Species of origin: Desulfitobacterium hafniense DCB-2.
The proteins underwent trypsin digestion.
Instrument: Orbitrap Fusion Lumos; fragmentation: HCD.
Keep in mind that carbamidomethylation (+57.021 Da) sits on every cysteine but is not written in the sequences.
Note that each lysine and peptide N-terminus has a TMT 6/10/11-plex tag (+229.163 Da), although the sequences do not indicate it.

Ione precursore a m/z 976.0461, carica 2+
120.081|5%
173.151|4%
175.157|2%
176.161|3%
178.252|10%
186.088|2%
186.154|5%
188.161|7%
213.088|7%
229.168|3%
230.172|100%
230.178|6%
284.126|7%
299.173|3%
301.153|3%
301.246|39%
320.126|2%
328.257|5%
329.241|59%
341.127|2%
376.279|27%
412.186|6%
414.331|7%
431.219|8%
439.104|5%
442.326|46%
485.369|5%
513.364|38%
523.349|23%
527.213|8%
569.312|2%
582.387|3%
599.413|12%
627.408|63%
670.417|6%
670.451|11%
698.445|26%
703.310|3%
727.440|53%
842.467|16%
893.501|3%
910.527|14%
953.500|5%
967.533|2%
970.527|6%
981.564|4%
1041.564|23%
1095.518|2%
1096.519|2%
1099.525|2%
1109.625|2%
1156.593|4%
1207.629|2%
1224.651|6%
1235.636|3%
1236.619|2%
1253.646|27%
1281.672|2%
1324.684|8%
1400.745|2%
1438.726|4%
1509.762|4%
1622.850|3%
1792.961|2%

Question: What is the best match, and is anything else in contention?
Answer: VLANAPDAQDGFFK
Probability correct: 99%
Lower-ranked matches: none found

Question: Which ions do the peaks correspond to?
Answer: cleaved tag 230.172; b4 627.408; b1 329.241; y4 727.440; b2 442.326; a1 301.246; b3 513.364; y1 376.279; y9 1253.646; b5 698.445; y7 1041.564; y2 523.349; y5 842.467; b7 910.527; a4 599.413; a5 670.451; int(PDAQD) 527.213; y10 1324.684; int(APD) 284.126; a2 414.331; int(PD) 213.088; y6 970.527; b10 1224.651; int(PDAQ) 412.186; y3 670.417; a3 485.369; immonium F 120.081; y6-NH3 953.500; y11 1438.726; y12 1509.762; b8 981.564; y8 1156.593; int(LAN) 299.173; y13 1622.850; b7-NH3 893.501; y9-H2O 1235.636; int(AN) 186.088; b9 1109.625; b11 1281.672; prec-NH3++ 967.533; int(DGF) 320.126; y9-NH3 1236.619; b10-NH3 1207.629

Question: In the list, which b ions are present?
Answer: b1, b2, b3, b4, b5, b7, b8, b9, b10 and b11.

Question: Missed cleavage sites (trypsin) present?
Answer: It has none.